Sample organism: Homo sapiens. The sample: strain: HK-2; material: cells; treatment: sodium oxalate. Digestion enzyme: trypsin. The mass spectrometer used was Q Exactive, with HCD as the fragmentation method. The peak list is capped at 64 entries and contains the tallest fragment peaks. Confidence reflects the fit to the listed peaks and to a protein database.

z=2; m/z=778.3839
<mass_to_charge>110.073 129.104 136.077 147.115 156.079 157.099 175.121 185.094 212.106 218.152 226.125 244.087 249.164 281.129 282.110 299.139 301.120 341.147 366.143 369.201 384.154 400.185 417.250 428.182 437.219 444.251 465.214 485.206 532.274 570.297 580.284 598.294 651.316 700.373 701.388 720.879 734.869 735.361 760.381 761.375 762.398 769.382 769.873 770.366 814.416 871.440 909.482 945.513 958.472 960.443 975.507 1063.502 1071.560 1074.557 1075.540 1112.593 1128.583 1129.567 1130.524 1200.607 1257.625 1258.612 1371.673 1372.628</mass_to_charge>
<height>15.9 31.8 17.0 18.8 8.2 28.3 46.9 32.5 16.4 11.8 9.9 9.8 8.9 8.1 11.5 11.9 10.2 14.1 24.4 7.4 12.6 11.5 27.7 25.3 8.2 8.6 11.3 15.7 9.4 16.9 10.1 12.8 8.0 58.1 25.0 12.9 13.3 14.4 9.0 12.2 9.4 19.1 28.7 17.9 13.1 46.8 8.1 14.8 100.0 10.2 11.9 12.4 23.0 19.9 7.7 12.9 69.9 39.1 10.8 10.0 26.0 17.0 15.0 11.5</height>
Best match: SPNEGLSGNPADLER (near certain)
Mods: none
Monoisotopic mass: 1554.7274 Da
Mass error: +16.6 ppm
Bond coverage: 12 of 14
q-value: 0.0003
Taxon: Homo sapiens
Observed mass: 1554.753 Da
Specificity: one end was not made by the enzyme
Annotation:
157.099 a2
175.121 y1
185.094 b2
212.106 internal PN
281.129 b3-H2O
282.110 b3-NH3
299.139 b3
301.120 internal NEG
400.185 a4
417.250 y3
428.182 b4
485.206 b5
532.274 y4
570.297 a6
580.284 b6-H2O
598.294 b6
700.373 y6
734.869 y14 2+
769.382 precursor-H2O 2+
769.873 precursor-NH3 2+
814.416 y7
871.440 y8
958.472 y9
1071.560 y10
1128.583 y11
1257.625 y12
1371.673 y13